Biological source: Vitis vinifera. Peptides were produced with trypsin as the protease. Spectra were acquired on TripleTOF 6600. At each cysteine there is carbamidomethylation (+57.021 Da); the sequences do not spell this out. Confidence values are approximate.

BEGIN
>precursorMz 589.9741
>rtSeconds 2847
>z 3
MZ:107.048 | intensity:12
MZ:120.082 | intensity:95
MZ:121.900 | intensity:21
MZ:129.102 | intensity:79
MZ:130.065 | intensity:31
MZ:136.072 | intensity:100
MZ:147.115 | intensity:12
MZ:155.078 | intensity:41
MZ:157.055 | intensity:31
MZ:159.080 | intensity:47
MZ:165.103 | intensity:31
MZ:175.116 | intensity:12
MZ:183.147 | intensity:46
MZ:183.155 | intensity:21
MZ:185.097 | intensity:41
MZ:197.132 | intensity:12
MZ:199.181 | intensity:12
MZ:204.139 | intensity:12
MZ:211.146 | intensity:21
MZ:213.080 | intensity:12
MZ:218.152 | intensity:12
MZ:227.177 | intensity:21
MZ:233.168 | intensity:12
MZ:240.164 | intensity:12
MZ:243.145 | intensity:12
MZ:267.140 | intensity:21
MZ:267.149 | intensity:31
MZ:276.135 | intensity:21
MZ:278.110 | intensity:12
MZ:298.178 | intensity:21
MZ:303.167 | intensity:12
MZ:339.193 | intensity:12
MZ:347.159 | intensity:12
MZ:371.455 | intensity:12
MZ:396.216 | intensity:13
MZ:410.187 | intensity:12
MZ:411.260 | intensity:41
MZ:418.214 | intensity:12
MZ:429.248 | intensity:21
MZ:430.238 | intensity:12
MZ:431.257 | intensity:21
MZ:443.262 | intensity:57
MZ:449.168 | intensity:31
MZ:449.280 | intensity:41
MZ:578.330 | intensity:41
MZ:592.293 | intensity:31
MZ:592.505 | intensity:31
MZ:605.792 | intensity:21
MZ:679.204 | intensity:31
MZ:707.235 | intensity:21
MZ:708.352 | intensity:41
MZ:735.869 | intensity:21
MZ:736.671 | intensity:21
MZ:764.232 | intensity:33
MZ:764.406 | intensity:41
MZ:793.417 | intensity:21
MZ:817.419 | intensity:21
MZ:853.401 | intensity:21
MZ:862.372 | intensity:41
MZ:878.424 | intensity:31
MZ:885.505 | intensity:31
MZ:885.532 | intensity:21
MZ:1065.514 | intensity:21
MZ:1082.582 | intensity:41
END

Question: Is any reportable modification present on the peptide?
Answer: No, nothing to report.

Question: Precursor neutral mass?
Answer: First m/z − 1.00728, then × 3: 1766.900 Da.

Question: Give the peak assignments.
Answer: imm(F) 120.082, y1-H2O 129.102, y1 147.115, b2 185.097, b3 298.178, internal-SSK 303.167, b4 411.260, y4-H2O 431.257, y4 449.280, y5 578.330, y10(2+) 605.792, y12(2+) 735.869, y6 764.406, y7 878.424, y9-NH3 1065.514

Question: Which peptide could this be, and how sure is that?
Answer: SPILFQGFNWESSKK
Probability correct: 99%

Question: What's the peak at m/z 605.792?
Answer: The peak at m/z 605.792 comes from y10(2+), that is, the last 10 residues (QGFNWESSKK), charge 2+.